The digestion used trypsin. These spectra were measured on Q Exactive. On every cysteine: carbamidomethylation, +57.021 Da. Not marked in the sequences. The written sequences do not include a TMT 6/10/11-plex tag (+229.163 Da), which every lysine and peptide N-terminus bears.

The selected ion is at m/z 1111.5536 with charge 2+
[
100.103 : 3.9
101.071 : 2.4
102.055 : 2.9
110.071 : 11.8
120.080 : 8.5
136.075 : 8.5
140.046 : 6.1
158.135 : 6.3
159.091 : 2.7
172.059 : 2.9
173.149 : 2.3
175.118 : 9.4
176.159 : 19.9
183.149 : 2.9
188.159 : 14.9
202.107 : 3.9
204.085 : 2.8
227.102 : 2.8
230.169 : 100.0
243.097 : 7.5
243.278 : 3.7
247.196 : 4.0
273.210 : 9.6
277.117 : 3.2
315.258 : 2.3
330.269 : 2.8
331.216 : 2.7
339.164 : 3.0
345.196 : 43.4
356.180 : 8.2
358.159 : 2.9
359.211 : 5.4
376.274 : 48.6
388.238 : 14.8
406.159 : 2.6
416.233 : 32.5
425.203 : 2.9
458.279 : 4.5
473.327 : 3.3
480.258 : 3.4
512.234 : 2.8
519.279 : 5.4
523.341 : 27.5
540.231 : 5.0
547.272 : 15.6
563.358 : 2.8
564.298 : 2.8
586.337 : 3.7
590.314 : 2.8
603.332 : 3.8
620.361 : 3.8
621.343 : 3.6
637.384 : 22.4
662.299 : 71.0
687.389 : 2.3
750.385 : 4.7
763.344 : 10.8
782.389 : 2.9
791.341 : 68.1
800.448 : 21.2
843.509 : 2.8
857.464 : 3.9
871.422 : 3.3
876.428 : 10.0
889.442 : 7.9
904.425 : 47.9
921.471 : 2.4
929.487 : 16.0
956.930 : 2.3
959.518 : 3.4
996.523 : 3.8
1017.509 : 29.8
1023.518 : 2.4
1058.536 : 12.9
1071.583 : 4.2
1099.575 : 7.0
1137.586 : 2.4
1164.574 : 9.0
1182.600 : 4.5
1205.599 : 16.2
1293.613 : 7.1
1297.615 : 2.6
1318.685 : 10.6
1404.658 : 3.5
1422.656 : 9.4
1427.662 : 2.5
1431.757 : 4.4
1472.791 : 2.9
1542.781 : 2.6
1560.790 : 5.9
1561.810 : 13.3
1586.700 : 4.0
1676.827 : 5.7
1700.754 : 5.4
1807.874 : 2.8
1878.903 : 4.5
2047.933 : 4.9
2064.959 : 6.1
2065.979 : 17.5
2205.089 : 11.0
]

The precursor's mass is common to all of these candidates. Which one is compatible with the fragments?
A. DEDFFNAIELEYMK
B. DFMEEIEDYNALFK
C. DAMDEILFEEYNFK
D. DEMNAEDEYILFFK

Which one? C, DAMDEILFEEYNFK.

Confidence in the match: 99%
Assigned peaks:
ion	m/z
Imm-E	102.055
Imm-F	120.080
Imm-Y	136.075
intact tag	230.169
internal FE	277.117
b1	345.196
internal DEI	358.159
y1	376.274
a2	388.238
internal FEE	406.159
b2	416.233
a3	519.279
y2	523.341
b3	547.272
y3-NH3	620.361
y3	637.384
b4	662.299
a5	763.344
b5	791.341
y4	800.448
a6	876.428
b6	904.425
y5	929.487
b7	1017.509
y6	1058.536
b8	1164.574
y7	1205.599
b9	1293.613
y8	1318.685
b10-H2O	1404.658
b10	1422.656
y9	1431.757